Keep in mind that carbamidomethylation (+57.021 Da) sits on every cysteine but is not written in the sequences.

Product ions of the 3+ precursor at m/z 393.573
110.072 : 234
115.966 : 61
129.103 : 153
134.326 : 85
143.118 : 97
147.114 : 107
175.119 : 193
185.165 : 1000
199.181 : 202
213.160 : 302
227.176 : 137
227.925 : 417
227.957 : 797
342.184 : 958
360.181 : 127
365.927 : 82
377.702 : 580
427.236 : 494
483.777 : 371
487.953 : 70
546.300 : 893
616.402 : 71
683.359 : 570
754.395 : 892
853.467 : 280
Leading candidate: VLIVAHGNSLR
Confidence: 99%
Monoisotopic mass: 1177.6931 Da
Intensity explained: 77%
Bond coverage: 6 of 10
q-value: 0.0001
Order not fixed by the main ion series: V1-L2, G7-L10
Peak assignments:
y1 175.12
y5 546.30
y6 683.36
y6^2+ 342.18
y7 754.40
y7^2+ 377.70
y8 853.47
y8^2+ 427.24
y9^2+ 483.78
b2 213.16
a2 185.17
internal-LI-CO 199.18
internal-LI 227.18
imm H 110.07

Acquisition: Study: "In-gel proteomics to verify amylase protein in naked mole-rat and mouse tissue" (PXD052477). The study covers Mus musculus and Heterocephalus glaber. Experimental condition: extract: in-gel tryptic digest. The protease used was trypsin. Run on Orbitrap Exploris 480, fragmented with HCD.